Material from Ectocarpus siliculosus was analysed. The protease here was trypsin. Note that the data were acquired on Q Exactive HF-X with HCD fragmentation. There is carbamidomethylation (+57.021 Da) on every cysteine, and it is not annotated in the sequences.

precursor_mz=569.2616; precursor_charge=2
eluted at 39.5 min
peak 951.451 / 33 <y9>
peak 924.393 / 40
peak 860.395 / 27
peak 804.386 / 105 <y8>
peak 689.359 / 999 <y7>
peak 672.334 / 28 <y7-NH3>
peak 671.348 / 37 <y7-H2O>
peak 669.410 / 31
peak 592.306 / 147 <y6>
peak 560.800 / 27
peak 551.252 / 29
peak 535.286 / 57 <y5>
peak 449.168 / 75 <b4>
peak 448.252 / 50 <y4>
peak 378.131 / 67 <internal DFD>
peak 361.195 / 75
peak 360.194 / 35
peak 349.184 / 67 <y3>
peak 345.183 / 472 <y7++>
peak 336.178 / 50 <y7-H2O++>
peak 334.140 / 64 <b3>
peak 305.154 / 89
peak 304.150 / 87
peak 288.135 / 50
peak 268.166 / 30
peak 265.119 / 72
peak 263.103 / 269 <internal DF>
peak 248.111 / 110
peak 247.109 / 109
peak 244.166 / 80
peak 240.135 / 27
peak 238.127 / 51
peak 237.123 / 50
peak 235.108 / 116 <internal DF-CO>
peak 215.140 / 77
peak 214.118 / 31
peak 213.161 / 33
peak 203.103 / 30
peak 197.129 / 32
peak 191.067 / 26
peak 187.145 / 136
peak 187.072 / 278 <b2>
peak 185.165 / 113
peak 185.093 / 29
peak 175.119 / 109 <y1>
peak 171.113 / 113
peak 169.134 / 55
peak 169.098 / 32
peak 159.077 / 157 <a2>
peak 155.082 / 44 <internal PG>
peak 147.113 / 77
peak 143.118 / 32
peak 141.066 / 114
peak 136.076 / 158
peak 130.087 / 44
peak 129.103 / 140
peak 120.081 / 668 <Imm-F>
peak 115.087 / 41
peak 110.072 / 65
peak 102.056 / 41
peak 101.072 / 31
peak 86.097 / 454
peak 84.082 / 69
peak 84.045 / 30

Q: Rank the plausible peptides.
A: ADFDPGSVSSR
Conf.: confident, 99%

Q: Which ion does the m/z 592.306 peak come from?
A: For m/z 592.306, the assignment is y6: the last 6 residues (GSVSSR), charge 1+.

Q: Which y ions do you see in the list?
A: y1, y3, y4, y5, y6, y7, y8 and y9.

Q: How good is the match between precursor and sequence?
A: Theoretical m/z 569.2622; mass error -1.0 ppm.

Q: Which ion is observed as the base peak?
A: That's y7 at m/z 689.359, in other words the last 7 residues (PGSVSSR), charge 1+.